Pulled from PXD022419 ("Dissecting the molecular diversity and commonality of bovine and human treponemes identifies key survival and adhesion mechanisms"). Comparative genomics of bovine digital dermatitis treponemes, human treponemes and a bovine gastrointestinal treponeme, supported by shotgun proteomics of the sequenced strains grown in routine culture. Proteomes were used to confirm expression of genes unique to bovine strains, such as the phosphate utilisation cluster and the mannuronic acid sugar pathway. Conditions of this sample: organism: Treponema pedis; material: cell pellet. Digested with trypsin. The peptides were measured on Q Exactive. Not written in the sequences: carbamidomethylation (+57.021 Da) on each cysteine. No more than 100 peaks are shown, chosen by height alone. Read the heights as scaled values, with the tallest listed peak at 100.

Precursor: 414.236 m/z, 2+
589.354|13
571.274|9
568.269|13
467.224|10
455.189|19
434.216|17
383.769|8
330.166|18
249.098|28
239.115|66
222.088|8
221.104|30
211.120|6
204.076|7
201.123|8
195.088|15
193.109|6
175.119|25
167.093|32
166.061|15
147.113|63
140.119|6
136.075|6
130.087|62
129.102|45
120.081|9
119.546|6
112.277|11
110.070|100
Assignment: THTDLIK
Probability: 0.90
Modified residues: none; Bonds covered: 4 of 6; Source protein: Outer membrane protein beta-barrel domain-containing protein (TPE_2784, S6A5C7); Position in protein: 82-88; Measured neutral mass: 826.457 Da; Stretches of unproven order: T1-H2, T3-D4
Peak assignments:
110.070 → immonium H
239.115 → b2
147.113 → y1
130.087 → y1-NH3
129.102 → y1-H2O
221.104 → b2-H2O
455.189 → b4
330.166 → int. TDL
568.269 → b5
589.354 → y5
467.224 → int. HTDL
211.120 → a2